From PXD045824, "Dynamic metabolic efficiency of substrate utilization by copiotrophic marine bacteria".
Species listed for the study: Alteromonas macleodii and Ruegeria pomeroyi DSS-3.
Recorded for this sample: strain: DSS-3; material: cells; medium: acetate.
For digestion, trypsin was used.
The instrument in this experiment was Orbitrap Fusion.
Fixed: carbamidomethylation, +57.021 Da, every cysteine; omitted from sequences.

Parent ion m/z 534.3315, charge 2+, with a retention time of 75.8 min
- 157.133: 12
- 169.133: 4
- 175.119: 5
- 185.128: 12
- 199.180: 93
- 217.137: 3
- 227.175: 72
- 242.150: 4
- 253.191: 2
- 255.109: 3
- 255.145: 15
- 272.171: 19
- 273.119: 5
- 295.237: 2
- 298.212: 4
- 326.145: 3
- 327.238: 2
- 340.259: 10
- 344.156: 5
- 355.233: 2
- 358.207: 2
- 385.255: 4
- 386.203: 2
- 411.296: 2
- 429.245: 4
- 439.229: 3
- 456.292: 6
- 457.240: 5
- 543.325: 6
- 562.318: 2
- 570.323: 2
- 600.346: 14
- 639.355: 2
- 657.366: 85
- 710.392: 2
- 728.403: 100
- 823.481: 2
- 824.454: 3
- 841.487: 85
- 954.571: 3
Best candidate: LIIAGGSAIPR (99%)
Modified residues: none; Elemental formula: C48H86N14O13; Calculated monoisotopic mass: 1066.6499 Da; Share of listed intensity explained: 93%; Bond coverage: 10 of 10; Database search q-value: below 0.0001; Protein match: Serine hydroxymethyltransferase (glyA1, Q5LPA8); Location: 177-187; Order not shown by the fragments: none
Assigned peaks:
- 157.133: 12 int(IA-CO)
- 169.133: 4 ?
- 175.119: 5 y1
- 185.128: 12 int(IA)
- 199.180: 93 a2
- 217.137: 3 ?
- 227.175: 72 b2
- 242.150: 4 int(IAG)
- 253.191: 2 ?
- 255.109: 3 ?
- 255.145: 15 y2-NH3
- 272.171: 19 y2
- 273.119: 5 int(AGGS)
- 295.237: 2 ?
- 298.212: 4 int(IIA)
- 326.145: 3 ?
- 327.238: 2 ?
- 340.259: 10 b3
- 344.156: 5 ?
- 355.233: 2 int(IIAG)
- 358.207: 2 ?
- 385.255: 4 y3
- 386.203: 2 ?
- 411.296: 2 b4
- 429.245: 4 ?
- 439.229: 3 ?
- 456.292: 6 y4
- 457.240: 5 ?
- 543.325: 6 y5
- 562.318: 2 ?
- 570.323: 2 ?
- 600.346: 14 y6
- 639.355: 2 y7-H2O
- 657.366: 85 y7
- 710.392: 2 y8-H2O
- 728.403: 100 y8
- 823.481: 2 y9-H2O
- 824.454: 3 y9-NH3
- 841.487: 85 y9
- 954.571: 3 y10